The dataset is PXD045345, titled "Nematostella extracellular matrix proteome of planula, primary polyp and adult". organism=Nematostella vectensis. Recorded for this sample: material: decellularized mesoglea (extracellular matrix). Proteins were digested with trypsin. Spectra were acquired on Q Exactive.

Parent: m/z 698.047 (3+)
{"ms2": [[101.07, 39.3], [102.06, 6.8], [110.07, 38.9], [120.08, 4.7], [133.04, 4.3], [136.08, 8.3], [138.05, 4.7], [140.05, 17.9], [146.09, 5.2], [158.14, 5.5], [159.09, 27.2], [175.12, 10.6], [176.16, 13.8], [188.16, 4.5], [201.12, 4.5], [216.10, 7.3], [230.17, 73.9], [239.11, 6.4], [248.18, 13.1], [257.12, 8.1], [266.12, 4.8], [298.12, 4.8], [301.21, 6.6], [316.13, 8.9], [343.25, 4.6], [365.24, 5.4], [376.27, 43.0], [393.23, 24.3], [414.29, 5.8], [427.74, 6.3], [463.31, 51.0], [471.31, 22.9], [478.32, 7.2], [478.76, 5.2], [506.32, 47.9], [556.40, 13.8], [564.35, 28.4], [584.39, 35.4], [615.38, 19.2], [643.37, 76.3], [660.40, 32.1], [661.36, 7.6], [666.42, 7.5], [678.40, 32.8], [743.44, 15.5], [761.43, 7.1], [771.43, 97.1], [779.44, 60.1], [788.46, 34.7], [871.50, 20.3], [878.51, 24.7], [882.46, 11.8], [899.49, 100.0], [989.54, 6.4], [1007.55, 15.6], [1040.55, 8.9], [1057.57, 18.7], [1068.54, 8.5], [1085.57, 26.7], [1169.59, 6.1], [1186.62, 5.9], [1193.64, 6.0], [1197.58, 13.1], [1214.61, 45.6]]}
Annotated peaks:
m/z 376.27: y1
m/z 463.31: y2
m/z 564.35: y3
m/z 678.40: y4
m/z 779.44: y5
m/z 878.51: y6
m/z 1007.55: y7
m/z 1193.64: y8
m/z 393.23: b1
m/z 506.32: b2
m/z 643.37: b3
m/z 771.43: b4
m/z 899.49: b5
m/z 1085.57: b6
m/z 1214.61: b7
m/z 661.36: y4-NH3
m/z 761.43: y5-H2O
m/z 989.54: y7-H2O
m/z 882.46: b5-NH3
m/z 1068.54: b6-NH3
m/z 1197.58: b7-NH3
m/z 365.24: a1
m/z 478.32: a2
m/z 615.38: a3
m/z 743.44: a4
m/z 871.50: a5
m/z 1057.57: a6
m/z 1186.62: a7
m/z 201.12: internal VT
m/z 216.10: internal TN
m/z 257.12: internal QQ
m/z 266.12: internal HQ
m/z 298.12: internal WE-H2O
m/z 316.13: internal WE
m/z 101.07: imm. Q
m/z 102.06: imm. E
m/z 110.07: imm. H
m/z 136.08: imm. Y
m/z 159.09: imm. W
m/z 230.17: whole tag
Call: (+229.16)-YLHQQWEVTNTSK(+229.16), high
Molecular formula: C89[13C]8H148N22[15N]2O27
Backbone bonds with an ion: 12 of 12
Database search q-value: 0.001
Source protein: DET1- and DDB1-associated protein 1 (NEMVEDRAFT_v1g248491, A7T1D4)
Protein's organism: Nematostella vectensis
Measured neutral mass: 2091.119 Da
Residues the ladder does not order: none